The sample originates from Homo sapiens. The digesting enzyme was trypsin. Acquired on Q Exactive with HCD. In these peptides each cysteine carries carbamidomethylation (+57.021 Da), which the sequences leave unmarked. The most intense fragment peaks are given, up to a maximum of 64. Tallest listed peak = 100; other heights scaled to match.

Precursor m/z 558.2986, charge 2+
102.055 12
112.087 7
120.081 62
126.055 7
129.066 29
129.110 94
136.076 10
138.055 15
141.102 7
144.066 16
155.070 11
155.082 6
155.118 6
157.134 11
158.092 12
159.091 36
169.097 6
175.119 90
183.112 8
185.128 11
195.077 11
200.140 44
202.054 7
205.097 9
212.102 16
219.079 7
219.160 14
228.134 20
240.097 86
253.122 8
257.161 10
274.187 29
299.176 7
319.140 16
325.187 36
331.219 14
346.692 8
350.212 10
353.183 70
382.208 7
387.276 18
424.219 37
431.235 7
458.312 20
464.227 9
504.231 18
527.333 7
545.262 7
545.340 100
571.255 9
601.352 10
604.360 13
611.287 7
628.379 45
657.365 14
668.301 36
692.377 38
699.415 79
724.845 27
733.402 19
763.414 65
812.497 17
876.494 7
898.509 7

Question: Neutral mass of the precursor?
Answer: 1114.583 Da. Working: subtract the proton mass 1.00728 from the m/z, then multiply by 2.

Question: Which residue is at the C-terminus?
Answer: Arginine (R).

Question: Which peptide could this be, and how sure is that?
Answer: [Gln->pyro-Glu]-QQIAM[Oxidation]SAIVR (prob. 99%)

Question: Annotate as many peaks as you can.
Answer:
y1 +R: 175.119
y2 +V: 274.187
y3 +I: 387.276
y4 +A: 458.312
y5 +S: 545.340
y6 +M[Oxidation]: 692.377
y6^2: 346.692
y7 +A: 763.414
y7^2: 382.208
y8 +I: 876.494
b2 +[Gln->pyro-Glu]-QQ: 240.097
b3 +I: 353.183
b4 +A: 424.219
b5 +M[Oxidation]: 571.255
y1-NH3: 158.092
y2-NH3: 257.161
y5-H2O: 527.333
y6-CH4SO: 628.379
y7-CH4SO: 699.415
y7-CH4SO^2: 350.212
y8-CH4SO: 812.497
a2: 212.102
a3: 325.187
internal-IA-CO: 157.134
internal-IA: 185.128
internal-AM[Oxidation]: 219.079
imm. R-NH3: 112.087

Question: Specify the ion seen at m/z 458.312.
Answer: m/z 458.312, ion y4, the last 4 residues (AIVR), charge 1+.

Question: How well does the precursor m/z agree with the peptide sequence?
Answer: That is an error of +1.9 ppm, since the calculated m/z is 558.2975.

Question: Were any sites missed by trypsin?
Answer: No missed sites.